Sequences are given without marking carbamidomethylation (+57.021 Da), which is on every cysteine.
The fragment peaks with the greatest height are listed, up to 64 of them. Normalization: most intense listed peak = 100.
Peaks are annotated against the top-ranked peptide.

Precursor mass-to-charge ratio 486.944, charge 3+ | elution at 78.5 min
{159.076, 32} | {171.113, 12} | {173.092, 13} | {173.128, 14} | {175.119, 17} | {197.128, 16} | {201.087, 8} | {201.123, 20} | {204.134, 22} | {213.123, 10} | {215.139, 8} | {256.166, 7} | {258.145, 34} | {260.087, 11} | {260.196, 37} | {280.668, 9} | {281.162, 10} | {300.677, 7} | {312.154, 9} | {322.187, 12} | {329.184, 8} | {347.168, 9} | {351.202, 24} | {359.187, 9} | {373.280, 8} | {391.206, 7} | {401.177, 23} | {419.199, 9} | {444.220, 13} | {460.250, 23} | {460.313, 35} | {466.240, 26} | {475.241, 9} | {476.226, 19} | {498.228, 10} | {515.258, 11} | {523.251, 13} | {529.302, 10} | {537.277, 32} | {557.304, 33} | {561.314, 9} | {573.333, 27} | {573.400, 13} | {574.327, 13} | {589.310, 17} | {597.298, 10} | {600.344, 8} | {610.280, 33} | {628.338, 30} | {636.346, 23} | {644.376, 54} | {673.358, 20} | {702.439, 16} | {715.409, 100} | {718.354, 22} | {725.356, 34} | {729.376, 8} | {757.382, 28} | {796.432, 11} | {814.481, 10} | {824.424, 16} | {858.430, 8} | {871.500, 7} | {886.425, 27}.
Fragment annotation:
* 260.196 = y2 +LK
* 373.280 = y3 +I
* 460.313 = y4 +S
* 573.400 = y5 +I
* 702.439 = y6 +E
* 201.123 = b2 +LS
* 557.304 = b5 +RAE
* 628.338 = b6 +A
* 757.382 = b7 +E
* 886.425 = b8 +E
* 173.128 = a2
* 600.344 = a6
* 858.430 = a8
* 444.220 = int. SRAE
Rank 1: LSRAEAEEISILK
Reliability: almost certain, 99%
Molecular formula: C63H111N17O22
Theoretical neutral mass: 1457.8090 Da
Share of listed intensity explained: 25%
Bond coverage: 8 of 12
Organism: Ruegeria pomeroyi
Neutral mass: 1457.810 Da
Order not fixed by the main ion series: L1-S2, R3-E5, L12-K13
Probable second peptide in the scan: TGVAALLRGD/2 at m/z 486.78, with b2 159.076, b3 258.145, b4 329.184, y3 347.168, y4 460.250, y5 573.333, y6 644.376, y7 715.409, y8 814.481, y9 871.500

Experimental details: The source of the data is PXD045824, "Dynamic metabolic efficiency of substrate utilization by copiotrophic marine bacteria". Species listed for the study: Alteromonas macleodii and Ruegeria pomeroyi DSS-3. The sample: strain: DSS-3; material: cells; medium: acetate. Digestion was done with trypsin. MS used: Orbitrap Fusion.